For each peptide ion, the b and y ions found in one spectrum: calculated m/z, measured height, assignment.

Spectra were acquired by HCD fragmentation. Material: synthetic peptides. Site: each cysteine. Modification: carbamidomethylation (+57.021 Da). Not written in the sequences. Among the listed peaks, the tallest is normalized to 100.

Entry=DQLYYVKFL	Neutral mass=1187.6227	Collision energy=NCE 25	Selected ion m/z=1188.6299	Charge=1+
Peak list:
1057.535 [100] b8+; 683.304 [83] b5+; 520.240 [74] b4+; 782.372 [65] b6+; 357.177 [50] b3+; 407.265 [48] y3+; 506.334 [27] y4+; 669.397 [25] y5+; 244.093 [17] b2+; 832.460 [16] y6+;
1073.603 [16] y8+; 910.467 [9] b7+; 279.170 [6] y2+
//

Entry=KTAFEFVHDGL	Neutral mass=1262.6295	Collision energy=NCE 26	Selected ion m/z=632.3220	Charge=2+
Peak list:
538.264 [100] b9++; 441.209 [89] y4+; 1135.542 [74] y10+; 1034.494 [58] y9+; 566.775 [50] b10++; 480.751 [46] b8++; 823.435 [45] b7+; 687.346 [28] y6+; 963.457 [27] y8+; 230.150 [26] b2+;
540.278 [23] y5+; 816.389 [23] y7+; 960.494 [19] b8+; 304.150 [16] y3+; 577.298 [15] b5+; 301.187 [11] b3+; 724.366 [11] b6+; 448.255 [9] b4+; 132.102 [5] y1+; 189.123 [3] y2+;
568.275 [3] y10++
//

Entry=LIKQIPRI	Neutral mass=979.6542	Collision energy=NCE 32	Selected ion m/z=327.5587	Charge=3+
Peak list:
385.256 [100] y3+; 626.398 [40] y5+; 483.329 [21] b4+; 498.340 [14] y4+; 288.203 [7] y2+; 377.750 [6] y6++; 193.132 [5] y3++; 754.493 [4] y6+; 227.175 [3] b2+; 132.102 [2] y1+;
434.292 [2] y7++
//

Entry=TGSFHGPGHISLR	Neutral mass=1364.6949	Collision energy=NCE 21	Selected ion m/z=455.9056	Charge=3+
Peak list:
418.741 [100] y8++; 487.270 [95] y9++; 439.699 [86] b9++; 604.320 [84] y11++; 632.831 [70] y12++; 488.319 [61] y4+; 375.235 [60] y3+; 159.076 [33] b2+; 560.804 [33] y10++; 496.241 [25] b10++;
313.193 [19] y5++; 530.236 [18] b5+; 390.230 [16] y7++; 246.108 [14] b3+; 741.331 [7] b8+; 836.474 [7] y8+; 878.390 [7] b9+; 175.119 [5] y1+; 587.257 [5] b6+; 779.452 [5] y7+;
288.203 [4] y2+; 341.703 [4] y6++; 539.757 [4] b11++; 625.378 [4] y5+; 682.399 [4] y6+; 244.663 [2] y4++; 393.177 [2] b4+
//

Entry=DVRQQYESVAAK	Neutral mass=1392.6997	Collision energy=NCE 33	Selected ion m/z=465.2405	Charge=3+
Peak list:
627.321 [100] b5+; 147.113 [98] y1+; 289.187 [83] y3+; 475.287 [80] y5+; 604.330 [68] y6+; 218.150 [57] y2+; 499.262 [36] b4+; 590.309 [33] y10++; 371.204 [27] b3+; 767.393 [22] y7+;
215.103 [21] b2+; 388.255 [20] y4+; 790.384 [16] b6+; 145.097 [12] y3++; 250.135 [8] b4++; 314.164 [6] b5++; 194.631 [3] y4++
//

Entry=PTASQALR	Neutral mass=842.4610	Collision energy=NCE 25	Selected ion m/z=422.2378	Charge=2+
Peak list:
645.368 [100] y6+; 746.416 [83] y7+; 574.331 [32] y5+; 199.108 [31] b2+; 487.299 [8] y4+; 175.119 [7] y1+; 359.240 [7] y3+; 270.145 [5] b3+; 357.177 [3] b4+; 373.711 [3] y7++;
288.203 [2] y2+; 556.273 [2] b6+
//

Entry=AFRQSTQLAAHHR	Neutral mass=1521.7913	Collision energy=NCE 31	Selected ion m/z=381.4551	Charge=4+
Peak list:
591.311 [100] y5+; 520.274 [80] y4+; 312.178 [63] y2+; 449.237 [58] y3+; 175.119 [56] y1+; 296.159 [51] y5++; 225.122 [48] y3++; 352.701 [34] y6++; 704.395 [30] y6+; 260.641 [27] y4++;
375.214 [21] b3+; 503.272 [20] b4+; 450.234 [14] b12+++; 590.305 [14] b5+; 467.254 [12] y8++; 252.140 [10] b4++; 484.592 [9] y12+++; 691.352 [9] b6+; 435.569 [8] y11+++; 219.113 [6] b2+;
416.730 [5] y7++; 156.593 [4] y2++; 819.411 [3] b7+; 832.454 [3] y7+; 1003.532 [3] b9+; 188.111 [2] b3++; 295.656 [2] b5++; 410.209 [2] b7++; 510.770 [1] y9++
//

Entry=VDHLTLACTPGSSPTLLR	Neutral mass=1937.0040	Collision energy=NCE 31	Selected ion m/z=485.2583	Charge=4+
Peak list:
566.293 [100] b5+; 502.335 [74] y4+; 750.414 [74] b7+; 679.377 [71] b6+; 927.526 [71] y9+; 401.287 [68] y3+; 288.203 [58] y2+; 352.162 [47] b3+; 175.119 [42] y1+; 830.473 [42] y8+;
465.246 [39] b4+; 464.267 [37] y9++; 599.388 [34] y5+; 300.197 [24] y5++; 773.452 [16] y7+; 514.790 [11] y10++; 630.324 [8] y12++; 686.420 [8] y6+; 201.147 [5] y3++; 375.711 [5] b7++;
1028.573 [5] y10+; 283.650 [3] b5++; 1011.493 [3] b9+
//

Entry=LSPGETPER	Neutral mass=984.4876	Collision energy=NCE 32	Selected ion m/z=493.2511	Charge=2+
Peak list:
393.193 [100] y7++; 688.326 [22] y6+; 785.379 [16] y7+; 401.214 [8] y3+; 502.262 [8] y4+; 631.305 [6] y5+; 201.123 [5] b2+; 436.709 [4] y8++; 175.119 [3] y1+; 872.411 [1] y8+
//

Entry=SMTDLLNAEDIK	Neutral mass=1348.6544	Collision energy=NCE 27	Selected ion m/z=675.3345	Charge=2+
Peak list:
802.430 [100] y7+; 1131.589 [92] y10+; 689.346 [90] y6+; 219.080 [67] b2+; 1030.542 [47] y9+; 915.515 [38] y8+; 147.113 [30] y1+; 260.197 [30] y2+; 575.304 [28] y5+; 435.154 [22] b4+;
548.238 [17] b5+; 566.298 [16] y10++; 320.127 [14] b3+; 504.266 [12] y4+; 375.224 [11] y3+; 846.403 [5] b8+; 1090.472 [3] b10+
//

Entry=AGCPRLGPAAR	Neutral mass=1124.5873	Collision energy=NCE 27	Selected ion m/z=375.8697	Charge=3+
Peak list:
419.256 [100] y8++; 527.782 [83] y10++; 499.272 [37] y9++; 129.066 [7] b2+; 175.119 [5] y1+; 289.096 [5] b3+; 414.246 [4] y4+; 471.267 [4] y5+; 207.627 [3] y4++; 317.193 [3] y3+;
712.356 [2] b7+; 370.730 [1] y7++; 880.446 [1] b9+
//